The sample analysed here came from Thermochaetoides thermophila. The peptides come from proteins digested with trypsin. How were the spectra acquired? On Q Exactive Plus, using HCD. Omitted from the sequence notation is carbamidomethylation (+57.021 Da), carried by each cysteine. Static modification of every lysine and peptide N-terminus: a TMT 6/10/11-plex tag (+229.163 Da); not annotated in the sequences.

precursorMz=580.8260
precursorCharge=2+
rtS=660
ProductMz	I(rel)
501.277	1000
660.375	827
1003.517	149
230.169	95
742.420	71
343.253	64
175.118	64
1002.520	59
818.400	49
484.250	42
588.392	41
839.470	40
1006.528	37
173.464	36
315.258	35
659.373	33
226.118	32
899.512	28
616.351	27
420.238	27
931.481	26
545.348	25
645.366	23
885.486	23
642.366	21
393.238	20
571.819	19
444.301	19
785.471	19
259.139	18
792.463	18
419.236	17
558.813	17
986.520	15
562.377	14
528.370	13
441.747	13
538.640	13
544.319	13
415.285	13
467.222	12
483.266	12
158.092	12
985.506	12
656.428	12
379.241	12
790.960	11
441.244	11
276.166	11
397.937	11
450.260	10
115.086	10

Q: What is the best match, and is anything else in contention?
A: LTTDPQTR
Chance of being right: 99%

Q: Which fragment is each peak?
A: 158.092 = y1-NH3, 175.118 = y1, 226.118 = internal PQ, 230.169 = tag ion, 259.139 = y2-NH3, 276.166 = y2, 315.258 = a1, 343.253 = b1, 444.301 = b2, 483.266 = y4-H2O, 484.250 = y4-NH3, 501.277 = y4, 545.348 = b3, 571.819 = precursor-H2O^2, 642.366 = b4-H2O, 660.375 = b4, 818.400 = y7, 885.486 = b6